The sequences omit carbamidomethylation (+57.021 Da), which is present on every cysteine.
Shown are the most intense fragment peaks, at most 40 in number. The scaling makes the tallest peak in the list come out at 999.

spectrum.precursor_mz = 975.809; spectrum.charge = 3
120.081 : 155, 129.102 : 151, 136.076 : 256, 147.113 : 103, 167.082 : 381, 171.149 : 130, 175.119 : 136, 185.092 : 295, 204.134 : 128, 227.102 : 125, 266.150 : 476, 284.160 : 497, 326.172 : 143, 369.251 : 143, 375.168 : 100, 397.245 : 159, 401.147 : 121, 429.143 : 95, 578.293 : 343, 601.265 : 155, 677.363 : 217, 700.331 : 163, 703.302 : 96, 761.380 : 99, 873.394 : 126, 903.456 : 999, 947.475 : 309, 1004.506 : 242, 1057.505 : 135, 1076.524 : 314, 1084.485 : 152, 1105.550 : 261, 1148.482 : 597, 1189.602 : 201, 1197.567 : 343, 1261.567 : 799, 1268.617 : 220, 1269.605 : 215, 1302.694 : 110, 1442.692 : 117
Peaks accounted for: y1 +K at 147.11, y2 +G at 204.13, y5 +GW(diox)V at 578.29, y6 +V at 677.36, y8 +PE at 903.46, y9 +T at 1004.51, y10 +T at 1105.55, y11 +Y at 1268.62, b10 at 1148.48, b11 +I at 1261.57, y1-H2O at 129.10, b10-CH4SO at 1084.49, b11-CH4SO at 1197.57, internal PS-H2O at 167.08, internal PS at 185.09, internal PE at 227.10, internal PSV-H2O at 266.15, internal PSV at 284.16, internal PEV at 326.17, internal VGW(diox) at 375.17, internal IPSV at 397.25, internal PEVGW(diox) at 601.27, internal PEVGW(diox)V at 700.33, F immonium at 120.08, Y immonium at 136.08
Putative IDs:
  GM(ox)PVHFNYDAIPSVIYTTPEVGW(diox)VGK (outside chance)

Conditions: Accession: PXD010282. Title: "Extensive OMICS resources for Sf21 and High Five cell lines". The study covers Spodoptera frugiperda and Trichoplusia ni. Experimental condition: strain: Sf21; material: cells; extract: tryptic peptides, high pH reversed-phase prefractionated; method: MaxQuant Andromeda peak list, HCD FTMS. Digestion of the proteins employed trypsin. These are deconvoluted peaks, so an ion of higher charge, the precursor included, can appear at its 1+ m/z.